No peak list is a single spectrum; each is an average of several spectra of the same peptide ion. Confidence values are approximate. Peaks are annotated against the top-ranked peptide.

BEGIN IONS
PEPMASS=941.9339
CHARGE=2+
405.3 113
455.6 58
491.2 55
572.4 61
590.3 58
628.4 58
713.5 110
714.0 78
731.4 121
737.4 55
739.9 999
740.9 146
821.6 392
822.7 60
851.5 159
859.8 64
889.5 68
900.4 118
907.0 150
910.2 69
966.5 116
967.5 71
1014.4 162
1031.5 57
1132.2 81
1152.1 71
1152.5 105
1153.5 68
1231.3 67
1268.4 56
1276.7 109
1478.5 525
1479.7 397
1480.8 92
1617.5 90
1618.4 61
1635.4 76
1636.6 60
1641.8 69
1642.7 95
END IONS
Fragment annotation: 405.3 = b3, 491.2 = y4, 572.4 = y5-H2O, 590.3 = y5, 713.5 = b6-H2O, 731.4 = b6, 737.4 = y6, 739.9 = y12^2, 821.6 = y13^2, 851.5 = y7, 889.5 = a7, 900.4 = b7-NH3, 966.5 = y8, 967.5 = y8 isotope, 1014.4 = b8-H2O, 1152.5 = y9, 1153.5 = y9 isotope, 1276.7 = b10-NH3, 1478.5 = y12, 1479.7 = y12 isotope, 1641.8 = y13
Peptide call: QLYPNDWDNFVQDTK (confidence 99%)
From protein: 1,3-beta-glucan synthase component bgs3 (bgs3, Q9P377); Protein positions: 854-868; Order taken from the database: Q1-L2, P4-D6, Q12-K15

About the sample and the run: Sample origin: Schizosaccharomyces pombe. Frag. method: CID. The fragment scans are low resolution (about ±0.5 m/z).